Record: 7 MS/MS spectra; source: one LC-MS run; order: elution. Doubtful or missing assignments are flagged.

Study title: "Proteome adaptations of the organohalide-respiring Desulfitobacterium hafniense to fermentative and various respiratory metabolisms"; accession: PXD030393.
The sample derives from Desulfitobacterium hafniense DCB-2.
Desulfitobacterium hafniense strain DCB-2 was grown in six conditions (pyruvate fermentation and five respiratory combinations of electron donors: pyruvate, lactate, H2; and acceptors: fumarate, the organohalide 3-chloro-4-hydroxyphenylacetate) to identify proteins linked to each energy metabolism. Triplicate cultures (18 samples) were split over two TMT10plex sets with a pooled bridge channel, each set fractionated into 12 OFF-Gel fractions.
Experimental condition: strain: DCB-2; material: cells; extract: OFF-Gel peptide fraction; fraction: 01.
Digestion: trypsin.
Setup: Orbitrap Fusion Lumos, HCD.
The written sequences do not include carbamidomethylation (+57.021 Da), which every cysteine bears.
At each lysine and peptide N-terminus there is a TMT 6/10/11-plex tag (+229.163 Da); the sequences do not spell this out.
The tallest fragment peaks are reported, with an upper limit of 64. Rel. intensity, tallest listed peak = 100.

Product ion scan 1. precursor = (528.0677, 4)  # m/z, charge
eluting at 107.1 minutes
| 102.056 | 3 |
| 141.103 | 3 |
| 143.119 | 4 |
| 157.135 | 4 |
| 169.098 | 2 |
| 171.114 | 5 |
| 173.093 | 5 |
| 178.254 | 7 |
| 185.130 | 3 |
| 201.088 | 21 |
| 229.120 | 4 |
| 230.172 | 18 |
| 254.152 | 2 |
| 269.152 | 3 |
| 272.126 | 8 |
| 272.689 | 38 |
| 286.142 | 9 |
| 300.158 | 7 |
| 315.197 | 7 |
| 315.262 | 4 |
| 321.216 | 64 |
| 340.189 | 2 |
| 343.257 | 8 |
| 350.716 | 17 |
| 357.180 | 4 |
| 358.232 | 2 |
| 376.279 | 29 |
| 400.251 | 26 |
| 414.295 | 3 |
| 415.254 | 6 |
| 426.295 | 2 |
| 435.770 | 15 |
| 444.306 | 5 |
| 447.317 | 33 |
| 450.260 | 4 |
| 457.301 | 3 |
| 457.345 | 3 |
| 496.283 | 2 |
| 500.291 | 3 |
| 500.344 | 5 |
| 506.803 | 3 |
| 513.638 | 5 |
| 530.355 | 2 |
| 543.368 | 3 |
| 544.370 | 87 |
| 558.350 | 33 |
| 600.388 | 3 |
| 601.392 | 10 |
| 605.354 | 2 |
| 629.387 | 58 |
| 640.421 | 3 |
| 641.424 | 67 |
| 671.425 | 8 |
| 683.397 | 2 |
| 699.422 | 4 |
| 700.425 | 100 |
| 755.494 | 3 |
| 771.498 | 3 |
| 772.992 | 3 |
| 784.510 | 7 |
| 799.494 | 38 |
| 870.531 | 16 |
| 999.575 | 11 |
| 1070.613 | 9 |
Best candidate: ITNAAVAEALDGLPPAK, 0.99
Explained intensity: 82%; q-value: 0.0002
Fragment matches:
  102.06 Imm-E
  141.10 internal-PA-CO
  143.12 internal-AV-CO
  157.14 internal-AL-CO
  169.10 internal-PA
  171.11 internal-AV
  173.09 internal-AE-CO
  185.13 internal-AL
  201.09 internal-AE
  229.12 internal-LD
  230.17 whole tag
  272.13 internal-AEA
  272.69 y3++
  286.14 internal-LDG
  300.16 internal-VAE
  315.26 a1
  321.22 y4++
  343.26 b1
  357.18 internal-ALDG
  376.28 y1
  426.30 b2-H2O
  444.31 b2
  447.32 y2
  530.36 a3
  544.37 y3
  558.35 b3
  601.39 a4
  629.39 b4
  641.42 y4
  683.40 b5-NH3
  700.43 b5
  771.50 a6
  799.49 b6
  870.53 b7
  999.58 b8
  1070.61 b9

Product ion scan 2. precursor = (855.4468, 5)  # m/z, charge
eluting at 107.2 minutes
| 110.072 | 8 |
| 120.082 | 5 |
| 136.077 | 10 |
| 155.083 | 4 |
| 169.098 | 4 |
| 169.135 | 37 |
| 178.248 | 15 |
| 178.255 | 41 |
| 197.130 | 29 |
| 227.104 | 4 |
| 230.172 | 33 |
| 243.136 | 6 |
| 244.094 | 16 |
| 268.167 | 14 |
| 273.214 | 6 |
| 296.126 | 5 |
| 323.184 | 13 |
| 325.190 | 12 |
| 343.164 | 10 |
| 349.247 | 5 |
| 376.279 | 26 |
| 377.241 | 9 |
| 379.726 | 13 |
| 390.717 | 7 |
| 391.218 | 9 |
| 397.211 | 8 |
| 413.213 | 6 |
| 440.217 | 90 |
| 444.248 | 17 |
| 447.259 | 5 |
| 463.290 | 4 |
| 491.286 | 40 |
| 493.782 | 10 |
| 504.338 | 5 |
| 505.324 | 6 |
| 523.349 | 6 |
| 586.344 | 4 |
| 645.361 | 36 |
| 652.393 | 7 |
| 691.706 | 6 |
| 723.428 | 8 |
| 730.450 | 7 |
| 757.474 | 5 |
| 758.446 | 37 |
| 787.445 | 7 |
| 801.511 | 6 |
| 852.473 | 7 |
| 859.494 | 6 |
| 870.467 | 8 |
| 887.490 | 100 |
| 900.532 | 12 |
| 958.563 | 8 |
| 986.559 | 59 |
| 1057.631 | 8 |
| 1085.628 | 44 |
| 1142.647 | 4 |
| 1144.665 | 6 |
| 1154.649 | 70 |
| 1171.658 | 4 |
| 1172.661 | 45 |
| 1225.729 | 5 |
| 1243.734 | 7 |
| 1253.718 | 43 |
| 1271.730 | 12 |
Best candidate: ITIEAPYHELTNAGHITYVEVDGDPTQNLEAFEK, 0.60
Fragment matches:
  110.07 Imm-H
  120.08 Imm-F
  136.08 Imm-Y
  230.17 whole tag
  376.28 y1
  505.32 y2
  652.39 y3
  723.43 y4
  757.47 b5
  852.47 y5
  870.47 b14++
  1154.65 b8

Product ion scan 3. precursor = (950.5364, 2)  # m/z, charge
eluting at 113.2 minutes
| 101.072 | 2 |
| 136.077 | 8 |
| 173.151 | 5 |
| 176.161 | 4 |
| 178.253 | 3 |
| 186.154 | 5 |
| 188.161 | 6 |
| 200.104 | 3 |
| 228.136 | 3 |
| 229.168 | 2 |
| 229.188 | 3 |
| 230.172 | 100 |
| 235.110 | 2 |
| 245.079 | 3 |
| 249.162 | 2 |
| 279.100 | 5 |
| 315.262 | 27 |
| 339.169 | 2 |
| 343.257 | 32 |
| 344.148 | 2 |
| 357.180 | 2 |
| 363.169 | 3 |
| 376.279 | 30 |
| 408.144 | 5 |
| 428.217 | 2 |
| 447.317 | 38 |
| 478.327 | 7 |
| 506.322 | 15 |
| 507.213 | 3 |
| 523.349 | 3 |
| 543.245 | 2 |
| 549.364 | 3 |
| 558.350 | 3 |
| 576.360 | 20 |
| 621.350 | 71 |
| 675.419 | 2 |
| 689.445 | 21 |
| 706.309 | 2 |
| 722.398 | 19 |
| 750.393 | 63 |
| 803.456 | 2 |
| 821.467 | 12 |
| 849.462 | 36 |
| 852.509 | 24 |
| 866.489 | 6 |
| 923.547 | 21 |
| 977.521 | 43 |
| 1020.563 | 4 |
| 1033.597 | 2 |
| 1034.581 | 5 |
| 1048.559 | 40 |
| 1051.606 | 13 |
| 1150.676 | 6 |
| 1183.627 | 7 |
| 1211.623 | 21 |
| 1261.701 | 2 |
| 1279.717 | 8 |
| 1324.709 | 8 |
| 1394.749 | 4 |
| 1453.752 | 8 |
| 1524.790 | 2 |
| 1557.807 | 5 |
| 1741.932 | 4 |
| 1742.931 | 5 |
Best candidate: LYDEVQAYLEAK, 0.99
Explained intensity: 93%; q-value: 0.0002
Fragment matches:
  101.07 Imm-Q
  136.08 Imm-Y
  200.10 internal-QA
  228.14 internal-VQ
  230.17 whole tag
  235.11 internal-AY
  245.08 internal-DE
  279.10 internal-YD
  315.26 a1
  339.17 internal-EVQ-H2O
  343.26 b1
  344.15 internal-DEV
  357.18 internal-EVQ
  363.17 internal-QAY
  376.28 y1
  408.14 internal-YDE
  428.22 internal-EVQA
  447.32 y2
  478.33 a2
  506.32 b2
  507.21 internal-YDEV
  558.35 y3-H2O
  576.36 y3
  621.35 b3
  689.45 y4
  722.40 a4
  750.39 b4
  821.47 a5
  849.46 b5
  852.51 y5
  923.55 y6
  977.52 b6
  1020.56 a7
  1033.60 y7-H2O
  1034.58 y7-NH3
  1048.56 b7
  1051.61 y7
  1150.68 y8
  1183.63 a8
  1211.62 b8
  1261.70 y9-H2O
  1279.72 y9
  1324.71 b9
  1394.75 y10
  1453.75 b10
  1524.79 b11
  1557.81 y11

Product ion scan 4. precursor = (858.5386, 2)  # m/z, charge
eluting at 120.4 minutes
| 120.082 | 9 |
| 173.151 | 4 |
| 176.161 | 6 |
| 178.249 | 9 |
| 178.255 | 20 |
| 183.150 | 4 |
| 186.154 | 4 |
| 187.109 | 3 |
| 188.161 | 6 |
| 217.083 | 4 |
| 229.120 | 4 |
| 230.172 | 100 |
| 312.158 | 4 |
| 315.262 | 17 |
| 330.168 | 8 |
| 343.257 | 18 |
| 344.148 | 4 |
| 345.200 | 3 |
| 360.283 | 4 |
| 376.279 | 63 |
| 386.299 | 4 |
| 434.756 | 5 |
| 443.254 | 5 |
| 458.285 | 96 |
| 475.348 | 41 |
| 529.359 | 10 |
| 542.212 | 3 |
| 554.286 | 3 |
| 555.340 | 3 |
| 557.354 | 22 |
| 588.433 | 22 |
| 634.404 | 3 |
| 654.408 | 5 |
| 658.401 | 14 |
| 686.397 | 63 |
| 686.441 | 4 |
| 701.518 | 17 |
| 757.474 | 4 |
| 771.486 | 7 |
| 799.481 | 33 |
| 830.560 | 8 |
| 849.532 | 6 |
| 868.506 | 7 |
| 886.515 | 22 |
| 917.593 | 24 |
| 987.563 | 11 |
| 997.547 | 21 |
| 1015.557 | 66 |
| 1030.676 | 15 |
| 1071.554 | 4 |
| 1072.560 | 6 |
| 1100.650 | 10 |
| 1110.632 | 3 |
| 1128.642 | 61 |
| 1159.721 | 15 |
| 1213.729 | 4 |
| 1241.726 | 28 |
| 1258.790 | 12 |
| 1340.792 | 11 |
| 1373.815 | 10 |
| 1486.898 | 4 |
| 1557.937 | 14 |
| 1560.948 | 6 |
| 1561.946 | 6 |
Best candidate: LDVELSELIVK, 0.99
Explained intensity: 86%; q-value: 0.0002
Fragment matches:
  217.08 internal-SE
  229.12 internal-VE
  230.17 whole tag
  312.16 internal-ELS-H2O
  315.26 a1
  330.17 internal-ELS
  343.26 b1
  344.15 internal-DVE
  376.28 y1
  443.25 internal-LSEL
  458.29 b2
  475.35 y2
  529.36 a3
  557.35 b3
  588.43 y3
  658.40 a4
  686.40 b4
  701.52 y4
  771.49 a5
  799.48 b5
  830.56 y5
  849.53 p-H2O++
  868.51 b6-H2O
  886.52 b6
  917.59 y6
  987.56 a7
  997.55 b7-H2O
  1015.56 b7
  1030.68 y7
  1100.65 a8
  1110.63 b8-H2O
  1128.64 b8
  1159.72 y8
  1213.73 a9
  1241.73 b9
  1258.79 y9
  1340.79 b10
  1373.82 y10

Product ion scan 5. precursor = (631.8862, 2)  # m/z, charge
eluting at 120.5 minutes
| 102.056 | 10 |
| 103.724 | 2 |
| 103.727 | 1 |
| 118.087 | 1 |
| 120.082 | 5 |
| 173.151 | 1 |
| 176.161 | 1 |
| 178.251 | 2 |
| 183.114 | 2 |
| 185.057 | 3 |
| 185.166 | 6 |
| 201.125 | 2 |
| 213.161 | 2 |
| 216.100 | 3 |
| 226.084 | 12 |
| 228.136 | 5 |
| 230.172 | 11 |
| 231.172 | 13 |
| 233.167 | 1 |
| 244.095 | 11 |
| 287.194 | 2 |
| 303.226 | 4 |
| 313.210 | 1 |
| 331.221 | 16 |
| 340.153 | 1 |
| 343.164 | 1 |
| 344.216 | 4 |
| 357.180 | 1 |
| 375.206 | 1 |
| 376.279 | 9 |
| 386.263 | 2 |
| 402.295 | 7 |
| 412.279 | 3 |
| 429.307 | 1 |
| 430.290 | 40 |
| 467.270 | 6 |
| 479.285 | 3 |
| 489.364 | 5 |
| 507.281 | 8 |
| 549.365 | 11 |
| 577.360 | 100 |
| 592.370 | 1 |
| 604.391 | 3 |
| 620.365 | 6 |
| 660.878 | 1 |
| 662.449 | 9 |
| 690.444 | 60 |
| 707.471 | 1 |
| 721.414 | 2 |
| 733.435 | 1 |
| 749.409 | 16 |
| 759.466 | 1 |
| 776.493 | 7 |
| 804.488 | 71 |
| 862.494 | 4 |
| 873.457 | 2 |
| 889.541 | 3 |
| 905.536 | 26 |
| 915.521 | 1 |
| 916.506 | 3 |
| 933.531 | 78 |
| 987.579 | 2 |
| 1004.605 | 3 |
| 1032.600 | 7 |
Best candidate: TVFINEVLV, 0.99
Explained intensity: 83%; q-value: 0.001
Fragment matches:
  102.06 Imm-E
  118.09 y1
  120.08 Imm-F
  213.16 y2-H2O
  216.10 internal-NE-CO
  226.08 internal-NE-H2O
  228.14 internal-IN
  230.17 whole tag
  231.17 y2
  244.10 internal-NE
  303.23 a1
  331.22 b1
  343.16 internal-NEV
  357.18 internal-INE
  375.21 internal-FIN
  402.30 a2
  412.28 b2-H2O
  430.29 b2
  549.37 a3
  577.36 b3
  662.45 a4
  690.44 b4
  776.49 a5
  804.49 b5
  905.54 a6
  915.52 b6-H2O
  916.51 b6-NH3
  933.53 b6
  1004.61 a7
  1032.60 b7

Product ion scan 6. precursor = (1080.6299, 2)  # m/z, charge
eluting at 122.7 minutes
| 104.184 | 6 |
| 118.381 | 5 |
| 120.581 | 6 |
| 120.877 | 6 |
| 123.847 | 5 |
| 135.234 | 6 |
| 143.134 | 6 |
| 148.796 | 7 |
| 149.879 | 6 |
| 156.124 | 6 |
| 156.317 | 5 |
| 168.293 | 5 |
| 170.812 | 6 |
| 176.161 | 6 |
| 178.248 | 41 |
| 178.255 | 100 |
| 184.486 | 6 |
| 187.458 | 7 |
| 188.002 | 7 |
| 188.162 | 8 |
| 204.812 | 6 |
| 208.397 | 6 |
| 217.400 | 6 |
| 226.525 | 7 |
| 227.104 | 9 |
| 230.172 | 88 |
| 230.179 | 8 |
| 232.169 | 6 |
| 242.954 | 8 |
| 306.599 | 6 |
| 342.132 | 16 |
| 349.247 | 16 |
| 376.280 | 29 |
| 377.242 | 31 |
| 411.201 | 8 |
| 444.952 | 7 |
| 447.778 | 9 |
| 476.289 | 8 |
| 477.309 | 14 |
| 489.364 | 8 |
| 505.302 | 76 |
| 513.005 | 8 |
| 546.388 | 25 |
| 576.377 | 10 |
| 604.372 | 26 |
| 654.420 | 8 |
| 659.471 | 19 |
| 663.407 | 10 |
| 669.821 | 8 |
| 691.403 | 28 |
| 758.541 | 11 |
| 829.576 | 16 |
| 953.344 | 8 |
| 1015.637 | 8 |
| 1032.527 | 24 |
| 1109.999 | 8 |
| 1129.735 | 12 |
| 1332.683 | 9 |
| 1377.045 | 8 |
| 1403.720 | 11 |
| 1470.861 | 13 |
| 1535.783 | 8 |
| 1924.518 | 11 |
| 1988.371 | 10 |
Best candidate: FQVSPEDLGEAVLGLK, 0.99
Explained intensity: 49%; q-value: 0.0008
Fragment matches:
  230.17 whole tag
  342.13 internal-PED
  349.25 a1
  376.28 y1
  377.24 b1
  477.31 a2
  489.36 y2
  505.30 b2
  546.39 y3
  576.38 a3
  604.37 b3
  659.47 y4
  663.41 a4
  691.40 b4
  758.54 y5
  829.58 y6
  1015.64 y8
  1032.53 b7

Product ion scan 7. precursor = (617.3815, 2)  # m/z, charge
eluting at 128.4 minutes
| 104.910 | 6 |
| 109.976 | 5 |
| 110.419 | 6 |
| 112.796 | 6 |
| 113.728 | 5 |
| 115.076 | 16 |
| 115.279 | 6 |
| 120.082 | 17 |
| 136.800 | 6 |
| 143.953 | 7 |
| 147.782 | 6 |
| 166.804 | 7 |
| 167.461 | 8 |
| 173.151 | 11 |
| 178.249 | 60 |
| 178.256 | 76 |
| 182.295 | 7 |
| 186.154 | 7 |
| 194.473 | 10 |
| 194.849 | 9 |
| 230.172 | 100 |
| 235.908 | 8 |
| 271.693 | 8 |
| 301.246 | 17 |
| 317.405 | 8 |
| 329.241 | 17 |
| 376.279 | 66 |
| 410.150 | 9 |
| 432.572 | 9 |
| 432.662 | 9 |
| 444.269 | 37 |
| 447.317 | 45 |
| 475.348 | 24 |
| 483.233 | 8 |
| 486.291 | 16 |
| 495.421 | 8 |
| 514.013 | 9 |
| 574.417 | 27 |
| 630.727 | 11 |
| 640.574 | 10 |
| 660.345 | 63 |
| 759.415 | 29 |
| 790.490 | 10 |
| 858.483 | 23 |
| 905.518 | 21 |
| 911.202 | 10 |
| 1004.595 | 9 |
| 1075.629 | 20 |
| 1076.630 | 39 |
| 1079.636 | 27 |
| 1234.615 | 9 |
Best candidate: VDTDVVK, 0.98
Explained intensity: 44%; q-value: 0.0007
Fragment matches:
  230.17 whole tag
  301.25 a1
  329.24 b1
  376.28 y1
  444.27 b2
  475.35 y2
  574.42 y3
  660.35 b4
  759.42 b5
  790.49 y5
  858.48 b6
  905.52 y6